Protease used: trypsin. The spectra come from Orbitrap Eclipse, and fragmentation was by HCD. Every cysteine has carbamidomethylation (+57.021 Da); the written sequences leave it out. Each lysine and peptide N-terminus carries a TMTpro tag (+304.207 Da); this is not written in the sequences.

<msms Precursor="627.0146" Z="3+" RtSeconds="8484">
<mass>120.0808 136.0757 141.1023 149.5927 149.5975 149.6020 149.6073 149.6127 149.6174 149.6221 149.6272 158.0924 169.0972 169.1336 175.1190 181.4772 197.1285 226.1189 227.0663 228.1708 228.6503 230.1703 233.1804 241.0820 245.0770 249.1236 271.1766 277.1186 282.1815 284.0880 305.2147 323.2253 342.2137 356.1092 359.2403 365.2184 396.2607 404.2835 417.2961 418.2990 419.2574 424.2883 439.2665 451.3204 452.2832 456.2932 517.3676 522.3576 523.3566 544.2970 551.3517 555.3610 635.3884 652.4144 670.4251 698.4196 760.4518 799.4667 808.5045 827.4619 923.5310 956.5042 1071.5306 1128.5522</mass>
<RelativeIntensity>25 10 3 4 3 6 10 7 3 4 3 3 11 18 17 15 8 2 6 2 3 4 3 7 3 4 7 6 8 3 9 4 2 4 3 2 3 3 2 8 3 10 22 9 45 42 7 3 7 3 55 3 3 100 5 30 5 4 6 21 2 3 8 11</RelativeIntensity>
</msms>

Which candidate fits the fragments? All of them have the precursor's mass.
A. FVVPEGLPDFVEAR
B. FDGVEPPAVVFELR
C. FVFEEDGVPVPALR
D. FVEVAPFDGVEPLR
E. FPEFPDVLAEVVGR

Candidate C: FVFEEDGVPVPALR. Series b and y, matched ions: 3 for A, 2 for B, 15 for C, 3 for D and 2 for E.

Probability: 99%
Fragment ions:
  652.4144 y6+
  551.3517 b2+
  452.2832 b1+
  456.2932 y4+
  698.4196 b3+
  120.0808 imm(F)
  439.2665 y4-NH3+
  827.4619 b4+
  169.1336 VP-CO internal
  175.1190 y1+
  1128.5522 b7+
  169.0972 PA internal
  424.2883 a1+
  305.2147 whole tag
  282.1815 PAL internal
  1071.5306 b6+
  197.1285 VP internal
  271.1766 y2-NH3+
  523.3566 a2+
  227.0663 ED-H2O internal
  808.5045 y8+
  277.1186 FE internal
  670.4251 a3+
  799.4667 a4+
  249.1236 FE-CO internal
  956.5042 b5+
  555.3610 y5+
  635.3884 y6-NH3+
  141.1023 PA-CO internal
  158.0924 y1-NH3+
  228.6503 y4++
  359.2403 y3+
  245.0770 ED internal
  365.2184 PVPA internal
  342.2137 y3-NH3+
  923.5310 y9+